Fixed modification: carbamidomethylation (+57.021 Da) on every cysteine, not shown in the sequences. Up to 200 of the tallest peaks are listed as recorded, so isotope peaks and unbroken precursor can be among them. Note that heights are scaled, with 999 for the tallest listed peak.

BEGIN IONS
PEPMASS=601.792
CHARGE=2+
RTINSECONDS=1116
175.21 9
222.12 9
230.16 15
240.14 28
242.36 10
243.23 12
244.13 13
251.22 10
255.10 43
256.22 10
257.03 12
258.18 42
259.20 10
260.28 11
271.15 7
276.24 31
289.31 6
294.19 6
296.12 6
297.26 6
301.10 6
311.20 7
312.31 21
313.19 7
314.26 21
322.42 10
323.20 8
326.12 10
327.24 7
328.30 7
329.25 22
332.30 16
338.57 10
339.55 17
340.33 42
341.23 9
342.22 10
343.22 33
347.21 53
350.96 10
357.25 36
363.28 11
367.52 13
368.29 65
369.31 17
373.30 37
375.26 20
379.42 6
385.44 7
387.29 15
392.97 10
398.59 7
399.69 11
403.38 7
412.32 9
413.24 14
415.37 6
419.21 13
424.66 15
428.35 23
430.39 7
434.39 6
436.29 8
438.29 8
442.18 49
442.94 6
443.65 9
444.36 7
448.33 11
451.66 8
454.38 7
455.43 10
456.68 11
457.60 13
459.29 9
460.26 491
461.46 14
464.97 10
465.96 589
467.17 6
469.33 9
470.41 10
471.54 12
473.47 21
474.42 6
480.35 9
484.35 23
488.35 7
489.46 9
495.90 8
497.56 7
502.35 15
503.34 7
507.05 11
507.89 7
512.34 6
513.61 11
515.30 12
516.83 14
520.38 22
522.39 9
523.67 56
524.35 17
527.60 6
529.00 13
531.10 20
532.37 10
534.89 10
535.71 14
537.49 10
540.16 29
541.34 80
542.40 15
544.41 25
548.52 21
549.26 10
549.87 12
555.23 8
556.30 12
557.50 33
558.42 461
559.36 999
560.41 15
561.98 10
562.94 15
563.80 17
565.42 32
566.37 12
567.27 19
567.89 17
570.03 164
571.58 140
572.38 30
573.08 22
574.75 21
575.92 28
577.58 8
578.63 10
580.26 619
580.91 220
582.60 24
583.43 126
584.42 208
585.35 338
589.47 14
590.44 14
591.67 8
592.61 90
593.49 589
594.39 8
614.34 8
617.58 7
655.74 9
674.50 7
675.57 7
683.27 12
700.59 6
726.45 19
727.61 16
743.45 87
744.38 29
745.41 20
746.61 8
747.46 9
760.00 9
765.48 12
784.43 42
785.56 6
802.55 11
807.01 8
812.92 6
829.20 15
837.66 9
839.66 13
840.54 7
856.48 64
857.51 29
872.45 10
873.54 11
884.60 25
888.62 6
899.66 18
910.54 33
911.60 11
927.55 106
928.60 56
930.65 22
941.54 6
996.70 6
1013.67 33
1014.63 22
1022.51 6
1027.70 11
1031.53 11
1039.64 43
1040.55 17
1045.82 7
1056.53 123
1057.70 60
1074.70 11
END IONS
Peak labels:
y2 +EK 276.24
y3 +A 347.21
y4 +L 460.26
y6++ +RE 373.30
y8 +GQ 930.65
y8++ 465.96
b6 743.45
b8 +LA 927.55
b9 +E 1056.53
y2-H2O 258.18
y3-H2O 329.25
b2-H2O 255.10
b8-NH3 910.54
b9-NH3 1039.64
p-H2O++ 592.61
y4 iso1 461.46
b6 iso1 744.38
b8-NH3 iso1 911.60
b8 iso1 928.60
b9-NH3 iso1 1040.55
b9 iso1 1057.70
ID: (+43.01)-NDGQRELAEK
Posterior probability: 0.85
Bond coverage: 6 of 9
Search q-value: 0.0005
Protein match: Proline--tRNA ligase (proS, O31755)
Residues whose order the peaks leave open: N1-D2, G3-Q4, R5-E6

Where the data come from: The biological material was derived from Bacillus subtilis subsp. subtilis str. 168. Digestion: trypsin. For these spectra the fragmentation method was CID. MS2 resolution: low (0.5 m/z tolerance).